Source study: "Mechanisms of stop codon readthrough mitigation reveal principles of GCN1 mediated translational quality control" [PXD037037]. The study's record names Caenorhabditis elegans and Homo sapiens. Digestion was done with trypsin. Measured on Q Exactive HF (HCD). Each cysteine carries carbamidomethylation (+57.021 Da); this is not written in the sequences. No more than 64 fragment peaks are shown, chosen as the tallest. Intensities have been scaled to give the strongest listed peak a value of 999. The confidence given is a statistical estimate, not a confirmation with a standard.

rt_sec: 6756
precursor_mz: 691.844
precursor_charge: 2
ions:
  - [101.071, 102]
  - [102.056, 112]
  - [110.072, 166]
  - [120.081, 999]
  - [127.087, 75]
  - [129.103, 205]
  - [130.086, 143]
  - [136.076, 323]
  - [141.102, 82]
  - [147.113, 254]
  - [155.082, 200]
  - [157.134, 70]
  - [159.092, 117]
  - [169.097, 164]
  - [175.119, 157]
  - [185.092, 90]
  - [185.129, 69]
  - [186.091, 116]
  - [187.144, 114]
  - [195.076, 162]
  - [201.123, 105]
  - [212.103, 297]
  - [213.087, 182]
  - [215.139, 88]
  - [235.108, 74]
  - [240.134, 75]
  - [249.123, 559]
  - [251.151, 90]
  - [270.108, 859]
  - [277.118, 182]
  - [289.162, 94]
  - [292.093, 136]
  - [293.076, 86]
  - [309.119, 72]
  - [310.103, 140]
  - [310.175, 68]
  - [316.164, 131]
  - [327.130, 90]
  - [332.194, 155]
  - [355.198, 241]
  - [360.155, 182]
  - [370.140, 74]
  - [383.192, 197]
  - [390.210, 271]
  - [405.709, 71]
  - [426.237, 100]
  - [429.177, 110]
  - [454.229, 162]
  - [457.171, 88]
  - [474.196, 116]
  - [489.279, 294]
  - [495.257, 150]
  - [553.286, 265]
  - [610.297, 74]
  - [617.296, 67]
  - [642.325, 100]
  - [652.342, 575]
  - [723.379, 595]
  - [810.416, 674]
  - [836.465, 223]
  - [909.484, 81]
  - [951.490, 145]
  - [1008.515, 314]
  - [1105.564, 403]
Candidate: NPDFVPAFYGQK
Probability: 99%
Mods: none
Chemical formula: C66H91N15O18
Theoretical neutral mass: 1381.6667 Da
Matched intensity: 35%
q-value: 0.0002
Protein: VWFA domain-containing protein (vwa-8, Q19346)
Protein's organism: Caenorhabditis elegans
Neutral mass: 1381.673 Da
Order taken from the database: N1-P2, P6-A7, G10-Q11
Fragment ions: 101.071 [Imm-Q]; 120.081 [Imm-F]; 129.103 [y1-H2O]; 130.086 [y1-NH3]; 136.076 [Imm-Y]; 147.113 [y1]; 195.076 [b2-NH3]; 212.103 [b2]; 309.119 [b3-H2O]; 310.103 [b3-NH3]; 316.164 [int(PAF)]; 327.130 [b3]; 332.194 [y3]; 360.155 [int(PDF)]; 405.709 [y7^2+]; 457.171 [b4-NH3]; 474.196 [b4]; 495.257 [y4]; 642.325 [y5]; 810.416 [y7]; 909.484 [y8]